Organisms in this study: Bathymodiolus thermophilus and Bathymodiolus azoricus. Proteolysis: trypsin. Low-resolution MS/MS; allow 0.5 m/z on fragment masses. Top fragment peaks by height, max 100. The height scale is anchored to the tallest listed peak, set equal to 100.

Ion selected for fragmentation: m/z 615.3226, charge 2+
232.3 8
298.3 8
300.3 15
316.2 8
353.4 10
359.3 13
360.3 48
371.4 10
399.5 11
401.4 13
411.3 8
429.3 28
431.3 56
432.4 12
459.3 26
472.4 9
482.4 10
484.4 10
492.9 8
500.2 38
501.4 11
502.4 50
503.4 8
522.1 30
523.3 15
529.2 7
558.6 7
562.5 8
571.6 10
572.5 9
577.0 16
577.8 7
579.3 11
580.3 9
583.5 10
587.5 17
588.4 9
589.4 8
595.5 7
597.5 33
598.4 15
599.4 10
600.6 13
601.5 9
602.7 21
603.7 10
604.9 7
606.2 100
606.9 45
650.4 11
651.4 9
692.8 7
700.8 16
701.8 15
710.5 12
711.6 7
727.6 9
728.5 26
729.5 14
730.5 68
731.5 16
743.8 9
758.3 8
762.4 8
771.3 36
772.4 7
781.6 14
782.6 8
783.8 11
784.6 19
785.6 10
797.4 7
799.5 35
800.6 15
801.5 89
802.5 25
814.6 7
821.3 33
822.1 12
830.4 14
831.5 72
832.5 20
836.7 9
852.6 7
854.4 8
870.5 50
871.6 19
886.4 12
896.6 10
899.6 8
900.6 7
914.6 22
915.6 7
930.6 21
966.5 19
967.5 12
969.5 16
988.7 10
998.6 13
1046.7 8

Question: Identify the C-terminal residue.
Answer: Residue: arginine (R).

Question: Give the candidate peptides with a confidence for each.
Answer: SPMLADLAAQGR
Est. probability: 90%
Next best: none in contention

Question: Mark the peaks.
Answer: 232.3 (y2); 360.3 (y3); 431.3 (y4); 502.4 (y5); 730.5 (y7); 801.5 (y8); 914.6 (y9); 316.2 (b3); 429.3 (b4); 500.2 (b5); 728.5 (b7); 799.5 (b8); 870.5 (b9); 998.6 (b10); 896.6 (y9-H2O); 298.3 (b3-H2O); 411.3 (b4-H2O); 482.4 (b5-H2O); 852.6 (b9-H2O); 401.4 (y8(2+) or a4); 606.2 (precursor-H2O(2+)); 432.4 (y4+i); 501.4 (b5+i); 503.4 (y5+i); 729.5 (b7+i); 731.5 (y7+i); 800.6 (b8+i); 802.5 (y8+i); 871.6 (b9+i); 915.6 (y9+i)

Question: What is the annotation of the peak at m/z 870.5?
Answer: The ion b9 gives the peak at m/z 870.5; it corresponds to the first 9 residues (SPMLADLAA), charge 1+.

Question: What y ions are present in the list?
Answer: y2, y3, y4, y5, y7, y8 and y9.

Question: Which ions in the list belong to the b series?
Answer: b3, b4, b5, b7, b8, b9 and b10.